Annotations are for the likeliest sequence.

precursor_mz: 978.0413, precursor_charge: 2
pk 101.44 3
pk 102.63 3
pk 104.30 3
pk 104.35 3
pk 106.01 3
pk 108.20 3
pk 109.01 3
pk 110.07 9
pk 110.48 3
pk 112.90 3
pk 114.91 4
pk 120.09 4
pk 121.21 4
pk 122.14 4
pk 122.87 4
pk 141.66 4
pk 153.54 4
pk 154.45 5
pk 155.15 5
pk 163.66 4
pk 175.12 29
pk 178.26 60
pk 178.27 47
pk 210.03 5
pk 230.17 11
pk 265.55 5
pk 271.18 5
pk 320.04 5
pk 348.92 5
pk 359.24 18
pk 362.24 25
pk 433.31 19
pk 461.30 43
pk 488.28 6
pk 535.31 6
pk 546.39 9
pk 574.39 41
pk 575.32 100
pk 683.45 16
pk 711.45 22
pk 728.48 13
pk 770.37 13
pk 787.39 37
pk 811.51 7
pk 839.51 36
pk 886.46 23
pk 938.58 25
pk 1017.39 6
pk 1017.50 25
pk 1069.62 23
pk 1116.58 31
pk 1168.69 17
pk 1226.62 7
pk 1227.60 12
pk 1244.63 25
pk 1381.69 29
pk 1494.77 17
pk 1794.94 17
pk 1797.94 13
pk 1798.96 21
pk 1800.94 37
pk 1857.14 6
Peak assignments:
m/z 175.12: y1 +R
m/z 359.24: y3 +AL
m/z 488.28: y4 +E
m/z 575.32: y5 +S
m/z 787.39: y7 +PD
m/z 886.46: y8 +V
m/z 1017.50: y9 +M
m/z 1116.58: y10 +V
m/z 1244.63: y11 +Q
m/z 1381.69: y12 +H
m/z 1494.77: y13 +L
m/z 362.24: b1 +(tmtpro)-G
m/z 461.30: b2 +V
m/z 574.39: b3 +L
m/z 711.45: b4 +H
m/z 839.51: b5 +Q
m/z 938.58: b6 +V
m/z 1069.62: b7 +M
m/z 535.31: b7++
m/z 1168.69: b8 +V
m/z 271.18: y2-NH3
m/z 770.37: y7-NH3
m/z 1226.62: y11-H2O
m/z 1227.60: y11-NH3
m/z 433.31: a2
m/z 546.39: a3
m/z 683.45: a4
m/z 811.51: a5
m/z 110.07: immonium H
Match: (tmtpro)-GVLHQVMVPDSEALR (confidence 99%)
PTMs: a TMTpro tag on the N-terminus; Formula: C79[13C]7H144N22[15N]2O25S; Cleavages seen: 12 of 14; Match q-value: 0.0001; Precursor neutral mass: 1954.068 Da; Order not fixed by the main ion series: P9-D10, A13-L14

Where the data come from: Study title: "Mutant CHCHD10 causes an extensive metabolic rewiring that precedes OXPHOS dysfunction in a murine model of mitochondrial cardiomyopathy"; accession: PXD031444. Species sampled: Mus musculus. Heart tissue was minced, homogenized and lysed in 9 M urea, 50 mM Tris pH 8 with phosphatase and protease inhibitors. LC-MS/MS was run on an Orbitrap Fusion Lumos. Conditions of this sample: material: heart. Proteins were digested with trypsin. MS2 spectra: HCD, acquired on Orbitrap Fusion Lumos.